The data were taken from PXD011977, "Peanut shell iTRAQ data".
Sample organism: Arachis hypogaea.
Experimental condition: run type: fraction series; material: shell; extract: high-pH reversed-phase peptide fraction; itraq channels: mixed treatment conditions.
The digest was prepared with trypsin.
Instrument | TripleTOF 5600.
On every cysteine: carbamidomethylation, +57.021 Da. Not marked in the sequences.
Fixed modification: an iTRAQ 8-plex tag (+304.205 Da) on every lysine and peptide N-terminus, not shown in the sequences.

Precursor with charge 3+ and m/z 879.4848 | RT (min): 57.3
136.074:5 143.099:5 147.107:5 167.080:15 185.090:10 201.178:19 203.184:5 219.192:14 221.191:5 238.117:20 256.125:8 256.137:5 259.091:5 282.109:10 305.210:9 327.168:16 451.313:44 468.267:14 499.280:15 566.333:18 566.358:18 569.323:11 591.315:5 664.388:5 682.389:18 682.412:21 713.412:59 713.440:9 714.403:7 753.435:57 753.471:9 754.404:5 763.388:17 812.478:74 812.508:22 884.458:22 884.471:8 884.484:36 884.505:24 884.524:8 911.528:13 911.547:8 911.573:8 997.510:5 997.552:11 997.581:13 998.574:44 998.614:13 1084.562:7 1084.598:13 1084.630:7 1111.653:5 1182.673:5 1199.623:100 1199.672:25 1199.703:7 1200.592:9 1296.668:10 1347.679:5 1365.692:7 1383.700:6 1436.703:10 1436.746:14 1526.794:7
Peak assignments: 451.313: y1+; 713.412: y3+; 812.478: y4+; 911.547: y5+; 998.574: y6+; 1111.653: y7+; 468.267: b1+; 569.323: b2+; 682.412: b3+; 753.435: b4+; 884.484: b5+; 997.581: b6+; 1084.598: b7+; 1199.623: b8+; 1296.668: b9+; 1383.700: b10+; 664.388: b3-H2O+; 1365.692: b10-H2O+; 1436.746: b11-H2O+; 167.080: internal-PS-H2O; 185.090: internal-PS; 327.168: internal-PSAA; 136.074: imm Y; 305.210: whole tag
Likeliest peptide: YTIAMLSDPSAALSVVFDK (high)
Formula: C106[13C]14H194N26[15N]2O35S
Theoretical neutral mass: 2635.4392 Da
Precursor error: -2.5 ppm
Intensity explained: 58%
Bond coverage: 16 of 18
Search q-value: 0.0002
Protein match: Glyoxylate/succinic semialdehyde reductase (Ahy_A02g009788, A0A445EID0)
Species: Arachis hypogaea
Order not shown by the fragments: F17-D18